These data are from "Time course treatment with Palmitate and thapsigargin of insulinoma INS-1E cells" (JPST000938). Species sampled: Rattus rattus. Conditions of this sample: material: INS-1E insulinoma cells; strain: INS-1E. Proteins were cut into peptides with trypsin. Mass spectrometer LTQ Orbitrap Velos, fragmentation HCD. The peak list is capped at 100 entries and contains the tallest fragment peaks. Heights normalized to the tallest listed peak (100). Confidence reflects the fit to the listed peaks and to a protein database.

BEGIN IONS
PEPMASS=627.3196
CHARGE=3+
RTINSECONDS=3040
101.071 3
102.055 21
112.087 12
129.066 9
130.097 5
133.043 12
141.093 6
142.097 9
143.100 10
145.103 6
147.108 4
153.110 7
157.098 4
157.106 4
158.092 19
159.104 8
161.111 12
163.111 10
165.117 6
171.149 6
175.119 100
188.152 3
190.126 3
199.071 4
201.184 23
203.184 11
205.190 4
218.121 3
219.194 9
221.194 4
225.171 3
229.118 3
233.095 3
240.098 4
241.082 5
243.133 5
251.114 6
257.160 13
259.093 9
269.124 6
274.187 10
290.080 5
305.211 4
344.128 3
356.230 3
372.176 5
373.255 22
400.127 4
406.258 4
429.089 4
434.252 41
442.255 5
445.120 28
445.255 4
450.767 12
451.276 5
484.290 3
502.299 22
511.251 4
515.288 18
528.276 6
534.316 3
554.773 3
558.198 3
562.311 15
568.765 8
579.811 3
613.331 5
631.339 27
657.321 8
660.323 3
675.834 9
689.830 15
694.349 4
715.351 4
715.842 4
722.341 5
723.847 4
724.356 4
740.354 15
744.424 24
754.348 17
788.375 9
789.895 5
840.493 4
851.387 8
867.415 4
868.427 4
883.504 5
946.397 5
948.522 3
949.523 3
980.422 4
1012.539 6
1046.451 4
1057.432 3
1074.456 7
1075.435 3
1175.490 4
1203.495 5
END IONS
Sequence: [iTRAQ8plex]-EQC[Carbamidomethyl]EERIEEVVR (0.99)
Modified residues: an iTRAQ 8-plex tag on the N-terminus and carbamidomethylation on C3
Chemical formula: C70[13C]7H130N23[15N]O28S
Share of listed intensity explained: 62%
Bonds covered: 11 of 11
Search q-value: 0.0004
Measured neutral mass: 1878.937 Da
Order taken from the database: none
Fragment matches: 101.07 -> imm(Q), 102.06 -> imm(E), 112.09 -> imm(R-NH3), 133.04 -> imm(C(cam)), 157.11 -> y1-H2O, 158.09 -> y1-NH3, 175.12 -> y1, 229.12 -> int EV, 241.08 -> int EE-H2O, 243.13 -> int IE, 257.16 -> y2-NH3, 259.09 -> int EE, 274.19 -> y2, 290.08 -> int C[Carbamidomethyl]E, 305.21 -> tag ion, 356.23 -> y3-NH3, 372.18 -> int IEE, 373.26 -> y3, 406.26 -> a1, 434.25 -> b1, 442.26 -> y7-NH3²⁺, 450.77 -> y7²⁺, 451.28 -> y7²⁺ 13C, 484.29 -> y4-H2O, 502.30 -> y4, 515.29 -> y8²⁺, 528.28 -> int EERI, 534.32 -> a2, 562.31 -> b2, 568.77 -> b6²⁺, 579.81 -> y9²⁺, 613.33 -> y5-H2O, 631.34 -> y5, 689.83 -> b8²⁺, 694.35 -> a3, 715.35 -> y11-NH3²⁺, 715.84 -> y11-NH3²⁺ 13C, 722.34 -> b3, 723.85 -> y11²⁺, 724.36 -> y11²⁺ 13C, 744.42 -> y6, 754.35 -> b9²⁺, 851.39 -> b4, 883.50 -> y7-NH3, 980.42 -> b5, 1012.54 -> y8-NH3